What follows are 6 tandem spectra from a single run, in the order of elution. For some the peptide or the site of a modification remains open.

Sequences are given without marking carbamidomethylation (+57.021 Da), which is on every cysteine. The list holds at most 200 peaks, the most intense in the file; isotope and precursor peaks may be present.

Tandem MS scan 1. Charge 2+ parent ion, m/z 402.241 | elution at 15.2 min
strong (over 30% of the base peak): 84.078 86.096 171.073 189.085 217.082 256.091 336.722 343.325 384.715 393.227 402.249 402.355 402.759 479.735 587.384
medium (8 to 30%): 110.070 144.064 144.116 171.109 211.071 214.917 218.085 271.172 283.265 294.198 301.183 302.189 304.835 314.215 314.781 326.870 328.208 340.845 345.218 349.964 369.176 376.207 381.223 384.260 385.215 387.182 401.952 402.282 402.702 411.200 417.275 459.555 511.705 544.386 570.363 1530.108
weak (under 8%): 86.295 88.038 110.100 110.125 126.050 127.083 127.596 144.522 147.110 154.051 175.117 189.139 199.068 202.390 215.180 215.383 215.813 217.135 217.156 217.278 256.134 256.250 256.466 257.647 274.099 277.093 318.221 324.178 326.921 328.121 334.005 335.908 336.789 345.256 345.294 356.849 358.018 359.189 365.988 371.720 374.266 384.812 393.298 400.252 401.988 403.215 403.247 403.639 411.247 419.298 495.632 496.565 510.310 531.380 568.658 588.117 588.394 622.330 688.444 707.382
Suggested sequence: DTGIVK(+43.01)K [55%]; DTGIVKK(+43.01) [25%]
Fragment assignments (first sequence):
imm L/I	86.10
a1	88.04
y1	147.11
a2	189.09
b2-H2O	199.07
b2	217.08
b3-H2O	256.09
b3	274.10
y5++	294.20
y2-NH3	301.18
a4	359.19
b4-H2O	369.18
IVK(+43.01) internal	384.26
b4	387.18
precursor-H2O++	393.23
y3-NH3	400.25
y3	417.28
y5-NH3	570.36
y5	587.38
y6	688.44

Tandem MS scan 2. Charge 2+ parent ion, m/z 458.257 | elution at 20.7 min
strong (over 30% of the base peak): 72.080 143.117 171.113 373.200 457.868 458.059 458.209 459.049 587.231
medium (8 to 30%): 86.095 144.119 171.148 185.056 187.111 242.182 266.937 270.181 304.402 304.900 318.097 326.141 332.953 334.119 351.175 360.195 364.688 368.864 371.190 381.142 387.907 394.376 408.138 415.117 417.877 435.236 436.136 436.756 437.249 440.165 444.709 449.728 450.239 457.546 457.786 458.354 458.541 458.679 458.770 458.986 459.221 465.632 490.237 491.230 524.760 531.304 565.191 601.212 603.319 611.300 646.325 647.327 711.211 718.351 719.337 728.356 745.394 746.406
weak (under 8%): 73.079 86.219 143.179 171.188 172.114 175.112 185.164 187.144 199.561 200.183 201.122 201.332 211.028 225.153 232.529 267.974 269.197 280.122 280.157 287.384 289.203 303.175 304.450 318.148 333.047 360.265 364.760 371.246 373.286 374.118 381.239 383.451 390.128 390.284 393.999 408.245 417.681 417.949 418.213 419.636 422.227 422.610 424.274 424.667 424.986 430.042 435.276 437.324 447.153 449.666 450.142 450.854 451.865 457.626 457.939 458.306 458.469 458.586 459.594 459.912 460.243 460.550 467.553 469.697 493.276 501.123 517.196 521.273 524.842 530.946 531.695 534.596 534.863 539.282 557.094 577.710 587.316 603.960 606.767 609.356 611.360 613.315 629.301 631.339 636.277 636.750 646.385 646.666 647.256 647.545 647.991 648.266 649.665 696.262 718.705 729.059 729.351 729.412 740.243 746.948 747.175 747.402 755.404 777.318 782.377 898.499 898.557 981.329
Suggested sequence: GLVDK(+43.01)GQR [90%]
Calculated monoisotopic mass: 914.4934 Da; Explained intensity: 28%; Bond coverage: 6 of 7; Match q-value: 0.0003; Species: Haloferax mediterranei
Fragment assignments:
imm V	72.08
imm L/I	86.10
a2	143.12
a2 iso1	144.12
b2	171.11
a3	242.18
b3	270.18
y2	303.18
y3	360.20
y6-NH3++	364.69
b7++	371.19
y6++	373.20
y4	531.30
b5-NH3	539.28
y5-NH3	629.30
y5	646.33
y6-NH3	728.36
y6	745.39

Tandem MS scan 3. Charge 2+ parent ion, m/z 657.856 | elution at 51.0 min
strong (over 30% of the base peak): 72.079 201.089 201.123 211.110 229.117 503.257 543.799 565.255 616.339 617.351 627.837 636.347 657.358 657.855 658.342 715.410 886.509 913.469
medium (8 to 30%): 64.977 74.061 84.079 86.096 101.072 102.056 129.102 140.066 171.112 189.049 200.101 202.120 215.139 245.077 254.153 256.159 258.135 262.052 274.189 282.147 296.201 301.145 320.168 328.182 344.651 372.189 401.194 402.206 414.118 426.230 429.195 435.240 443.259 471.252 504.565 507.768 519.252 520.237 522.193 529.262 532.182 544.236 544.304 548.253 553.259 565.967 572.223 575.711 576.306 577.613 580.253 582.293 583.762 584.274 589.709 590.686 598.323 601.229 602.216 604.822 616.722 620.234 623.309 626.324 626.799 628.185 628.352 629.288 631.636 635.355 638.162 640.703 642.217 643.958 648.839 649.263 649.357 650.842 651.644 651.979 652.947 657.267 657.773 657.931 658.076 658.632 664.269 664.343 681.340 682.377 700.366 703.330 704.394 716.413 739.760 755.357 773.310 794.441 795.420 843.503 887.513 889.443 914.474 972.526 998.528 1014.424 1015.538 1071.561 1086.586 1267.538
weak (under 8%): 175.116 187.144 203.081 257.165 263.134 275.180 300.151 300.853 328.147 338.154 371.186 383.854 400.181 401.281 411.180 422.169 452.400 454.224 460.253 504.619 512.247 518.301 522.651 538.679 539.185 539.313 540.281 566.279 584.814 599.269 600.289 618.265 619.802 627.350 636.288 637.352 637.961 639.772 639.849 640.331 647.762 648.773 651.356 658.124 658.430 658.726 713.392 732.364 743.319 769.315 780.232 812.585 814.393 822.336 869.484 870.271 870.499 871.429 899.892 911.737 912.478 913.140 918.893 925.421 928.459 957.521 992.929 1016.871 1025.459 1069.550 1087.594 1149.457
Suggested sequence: EVAEK(+43.01)VIDNVR [90%]
Calculated monoisotopic mass: 1313.6939 Da; Explained intensity: 30%; Bond coverage: 8 of 10; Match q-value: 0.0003; Species: Haloferax mediterranei
Fragment assignments:
imm V	72.08
imm L/I	86.10
a1	102.06
y1	175.12
a2	201.12
b2-H2O	211.11
b2	229.12
y2	274.19
b3-H2O	282.15
b3	300.15
AEK(+43.01) internal	372.19
b4-H2O	411.18
b4	429.20
y7-NH3++	435.24
VAEK(+43.01) internal	471.25
y4	503.26
y9++	543.80
y9++ iso1	544.30
b5-H2O	582.29
y10-NH3++	584.81
y5-H2O	598.32
b5	600.29
y5	616.34
precursor-H2O++	648.84
precursor++	657.86
y6	715.41
y6 iso1	716.41
b7-H2O	794.44
b7-NH3	795.42
y7-NH3	869.48
y7	886.51
y7 iso1	887.51
y8-NH3	998.53
y8	1015.54
y9-NH3	1069.55
y9	1086.59
y9 iso1	1087.59

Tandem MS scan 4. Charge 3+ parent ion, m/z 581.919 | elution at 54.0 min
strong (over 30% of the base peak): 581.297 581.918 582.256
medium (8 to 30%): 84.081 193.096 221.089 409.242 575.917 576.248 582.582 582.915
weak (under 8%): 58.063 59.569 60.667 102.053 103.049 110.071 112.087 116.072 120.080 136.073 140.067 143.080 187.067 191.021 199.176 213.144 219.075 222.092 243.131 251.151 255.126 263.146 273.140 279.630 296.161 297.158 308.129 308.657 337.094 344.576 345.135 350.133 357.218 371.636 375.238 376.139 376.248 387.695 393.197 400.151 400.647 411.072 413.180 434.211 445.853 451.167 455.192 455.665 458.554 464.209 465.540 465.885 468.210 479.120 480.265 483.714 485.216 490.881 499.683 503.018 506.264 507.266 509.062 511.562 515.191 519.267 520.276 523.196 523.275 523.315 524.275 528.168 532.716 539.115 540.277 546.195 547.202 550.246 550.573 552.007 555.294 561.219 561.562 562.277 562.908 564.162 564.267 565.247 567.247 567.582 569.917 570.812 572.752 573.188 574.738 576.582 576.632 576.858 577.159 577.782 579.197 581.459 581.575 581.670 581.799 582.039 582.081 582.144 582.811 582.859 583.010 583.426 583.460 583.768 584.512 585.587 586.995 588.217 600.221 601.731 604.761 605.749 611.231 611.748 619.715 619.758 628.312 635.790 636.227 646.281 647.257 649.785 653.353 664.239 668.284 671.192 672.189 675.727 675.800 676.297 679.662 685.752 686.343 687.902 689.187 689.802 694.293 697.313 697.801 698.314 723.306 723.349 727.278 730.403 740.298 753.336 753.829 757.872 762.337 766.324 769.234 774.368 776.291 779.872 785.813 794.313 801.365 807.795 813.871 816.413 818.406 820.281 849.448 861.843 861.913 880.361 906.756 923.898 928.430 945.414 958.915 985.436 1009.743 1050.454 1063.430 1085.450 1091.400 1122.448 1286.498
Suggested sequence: GYEPADKEYFMTVR + a calcium ion in place of two protons (+37.947 Da) (site open) [90%]
Species: Haloferax mediterranei
Fragment assignments:
imm K-NH3	84.08
imm E	102.05
imm R-NH3	112.09
imm F	120.08
imm Y	136.07
a2	193.10
b2	221.09
b2 iso1	222.09
b3	350.13
y3-H2O	357.22
y3	375.24
b7++	400.15
b8-H2O++	455.67
y11+++	465.54
b9++	546.20
y13+++	562.91
precursor-H2O+++	575.92
precursor-NH3+++	576.25
precursor-NH3+++ iso1	576.58
precursor+++	581.92
y9-H2O++	604.76
b10-NH3++	611.23
y5	653.35
b6	671.19
y11++	697.80
b12-NH3++	727.28
y12-H2O++	753.34
y12++	762.34
y6	816.41
y7-NH3	928.43
b9	1091.40

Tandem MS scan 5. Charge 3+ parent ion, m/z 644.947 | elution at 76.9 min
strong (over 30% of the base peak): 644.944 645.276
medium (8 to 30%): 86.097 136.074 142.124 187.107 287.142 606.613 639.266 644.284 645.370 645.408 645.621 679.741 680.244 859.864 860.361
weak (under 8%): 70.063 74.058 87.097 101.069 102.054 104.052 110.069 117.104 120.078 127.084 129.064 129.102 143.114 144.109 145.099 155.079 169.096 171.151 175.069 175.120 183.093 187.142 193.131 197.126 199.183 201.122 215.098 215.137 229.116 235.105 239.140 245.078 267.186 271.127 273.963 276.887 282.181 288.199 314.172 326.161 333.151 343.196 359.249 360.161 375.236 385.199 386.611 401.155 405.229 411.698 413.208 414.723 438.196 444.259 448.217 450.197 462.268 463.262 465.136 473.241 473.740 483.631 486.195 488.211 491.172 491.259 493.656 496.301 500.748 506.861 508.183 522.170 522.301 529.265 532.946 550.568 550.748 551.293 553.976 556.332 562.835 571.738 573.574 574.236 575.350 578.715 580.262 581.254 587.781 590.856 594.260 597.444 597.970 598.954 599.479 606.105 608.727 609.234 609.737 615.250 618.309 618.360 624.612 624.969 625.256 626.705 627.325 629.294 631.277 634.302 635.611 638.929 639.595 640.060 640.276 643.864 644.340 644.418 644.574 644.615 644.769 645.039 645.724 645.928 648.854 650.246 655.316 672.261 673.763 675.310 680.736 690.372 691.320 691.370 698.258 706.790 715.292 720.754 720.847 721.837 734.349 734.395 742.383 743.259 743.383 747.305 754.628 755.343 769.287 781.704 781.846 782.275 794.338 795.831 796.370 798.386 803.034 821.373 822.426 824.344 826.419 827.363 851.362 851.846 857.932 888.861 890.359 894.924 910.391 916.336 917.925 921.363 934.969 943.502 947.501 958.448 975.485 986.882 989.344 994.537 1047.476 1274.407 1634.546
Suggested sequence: DVAEAMESDSGIDLSSLR plus a potassium ion in place of a proton (+37.956 Da), site not determined [40%]
Fragment assignments:
imm L/I	86.10
imm E	102.05
imm M	104.05
y1	175.12
a2	187.11
b2	215.10
y2	288.20
y3	375.24
y4-H2O	444.26
y4	462.27
y10++	550.75
y16+++	573.57
y5	575.35
y11++	594.26
precursor-H2O+++	638.93
precursor-NH3+++	639.27
precursor-NH3+++ iso1	639.60
precursor+++	644.94
precursor+++ iso1	645.28
y6	690.37
y6 iso1	691.37
y13-H2O++	715.29
y15++	824.34
y16-NH3++	851.36
y16++	859.86
y16++ iso1	860.36
y9	947.50

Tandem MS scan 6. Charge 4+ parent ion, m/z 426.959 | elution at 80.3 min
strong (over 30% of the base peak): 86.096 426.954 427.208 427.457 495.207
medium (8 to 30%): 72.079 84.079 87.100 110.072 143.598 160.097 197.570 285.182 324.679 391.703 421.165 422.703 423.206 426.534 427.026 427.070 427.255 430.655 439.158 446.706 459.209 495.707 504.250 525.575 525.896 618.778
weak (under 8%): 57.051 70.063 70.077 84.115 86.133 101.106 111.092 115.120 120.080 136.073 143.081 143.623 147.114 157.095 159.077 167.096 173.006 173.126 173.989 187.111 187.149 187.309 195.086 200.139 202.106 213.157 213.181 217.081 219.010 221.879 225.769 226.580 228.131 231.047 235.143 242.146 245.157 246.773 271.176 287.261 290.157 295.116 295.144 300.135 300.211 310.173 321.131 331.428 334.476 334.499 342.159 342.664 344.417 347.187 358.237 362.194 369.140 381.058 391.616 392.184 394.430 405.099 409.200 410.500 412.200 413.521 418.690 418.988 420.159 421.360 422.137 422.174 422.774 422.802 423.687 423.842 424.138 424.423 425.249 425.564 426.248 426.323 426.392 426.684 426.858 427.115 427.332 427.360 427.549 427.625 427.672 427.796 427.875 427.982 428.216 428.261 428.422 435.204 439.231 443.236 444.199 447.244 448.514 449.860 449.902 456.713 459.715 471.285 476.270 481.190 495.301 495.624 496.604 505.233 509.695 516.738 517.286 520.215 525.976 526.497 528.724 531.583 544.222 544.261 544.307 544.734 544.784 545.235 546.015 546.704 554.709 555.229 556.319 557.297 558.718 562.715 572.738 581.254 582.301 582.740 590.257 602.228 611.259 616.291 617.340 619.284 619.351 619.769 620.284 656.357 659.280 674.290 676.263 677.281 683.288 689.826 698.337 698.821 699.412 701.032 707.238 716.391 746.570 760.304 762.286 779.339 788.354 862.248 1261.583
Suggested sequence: no peptide assigned

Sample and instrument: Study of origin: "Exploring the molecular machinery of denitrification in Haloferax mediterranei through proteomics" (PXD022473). Sample source (organism): Haloferax mediterranei ATCC 33500. Conditions of this sample: strain: R-4 (ATCC 33500); material: membrane fraction (detergent micelles); genotype: wild type; treatment: anaerobic with 50 mM nitrate (denitrifying); time: 6 days anaerobic incubation; medium: 20% salt water with 0.5% yeast extract; extract: Triton X-100 solubilised membrane proteins; method: reversed-phase peptide LC, positive ESI QTOF, Auto MS/MS. Protein cleavage by trypsin. Fragmentation method: CID.